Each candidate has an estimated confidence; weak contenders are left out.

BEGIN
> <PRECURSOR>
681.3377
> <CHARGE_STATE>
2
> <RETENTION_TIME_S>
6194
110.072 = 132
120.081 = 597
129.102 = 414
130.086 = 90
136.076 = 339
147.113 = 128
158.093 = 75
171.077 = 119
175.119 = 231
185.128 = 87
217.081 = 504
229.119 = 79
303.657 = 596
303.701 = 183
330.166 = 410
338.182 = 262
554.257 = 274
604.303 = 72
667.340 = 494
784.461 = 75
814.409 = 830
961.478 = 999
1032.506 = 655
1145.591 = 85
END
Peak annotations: 175.119 y1+, 338.182 y2+, 554.257 y4+, 667.340 y5+, 814.409 y6+, 961.478 y7+, 1032.506 y8+, 1145.591 y9+, 217.081 b2+, 330.166 b3+, 158.093 y1-NH3+, 185.128 internal LA, 229.119 internal DL, 120.081 imm F, 136.076 imm Y
Proposed sequence: TDLAFFLSEYR (99%)
PTMs: none
Formula: C64H92N14O19
Precursor error: -4.0 ppm
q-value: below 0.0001
Neutral mass: 1360.661 Da
Order not fixed by the main ion series: T1-D2, S8-E9

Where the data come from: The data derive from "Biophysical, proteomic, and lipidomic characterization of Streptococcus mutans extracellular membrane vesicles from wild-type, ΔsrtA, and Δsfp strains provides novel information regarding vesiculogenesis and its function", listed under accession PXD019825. This sample is of Streptococcus mutans serotype C origin. Enzymatic digestion was performed using trypsin. The instrument was Q Exactive HF.